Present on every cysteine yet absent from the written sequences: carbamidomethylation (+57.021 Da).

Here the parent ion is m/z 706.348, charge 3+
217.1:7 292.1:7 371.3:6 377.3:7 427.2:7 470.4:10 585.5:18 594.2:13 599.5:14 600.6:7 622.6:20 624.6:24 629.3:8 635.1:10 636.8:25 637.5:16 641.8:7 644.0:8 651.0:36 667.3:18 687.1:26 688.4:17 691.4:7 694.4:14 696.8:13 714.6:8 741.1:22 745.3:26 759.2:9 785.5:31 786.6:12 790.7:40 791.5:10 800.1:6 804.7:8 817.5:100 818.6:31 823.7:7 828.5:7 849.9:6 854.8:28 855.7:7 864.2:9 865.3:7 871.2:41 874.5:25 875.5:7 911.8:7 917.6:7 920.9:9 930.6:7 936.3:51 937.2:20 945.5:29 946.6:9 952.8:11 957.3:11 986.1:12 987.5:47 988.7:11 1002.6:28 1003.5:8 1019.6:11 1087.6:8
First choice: NVMREDEAGKGLPVEDVMK
Certainty: firm
Modifications: none
Monoisotopic mass: 2116.0293 Da
Intensity explained: 46%
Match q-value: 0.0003
Measured neutral mass: 2116.022 Da
What each peak is: [(377.3, "y3"), (585.5, "b11-H2O²⁺"), (594.2, "b11²⁺"), (622.6, "y12²⁺"), (651.0, "b12²⁺"), (687.1, "y13²⁺"), (745.3, "b6"), (800.1, "y15-H2O²⁺"), (817.5, "y7"), (818.6, "y7 isotope"), (871.2, "b16²⁺"), (874.5, "b7"), (875.5, "b7 isotope"), (920.9, "b17²⁺"), (930.6, "y8"), (945.5, "b8"), (946.6, "b8 isotope"), (952.8, "y17²⁺"), (986.1, "b18²⁺"), (987.5, "y9"), (988.7, "y9 isotope")]

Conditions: Sampled organism(s): Bacillus subtilis subsp. subtilis str. 168. Sample details: strain: 168 trp+; material: cells (intracellular proteins); extract: Arg-C digest; method: LTQ Orbitrap Elite, CID. The peptide ions were fragmented by CID. Low-resolution MS/MS; allow 0.5 m/z on fragment masses.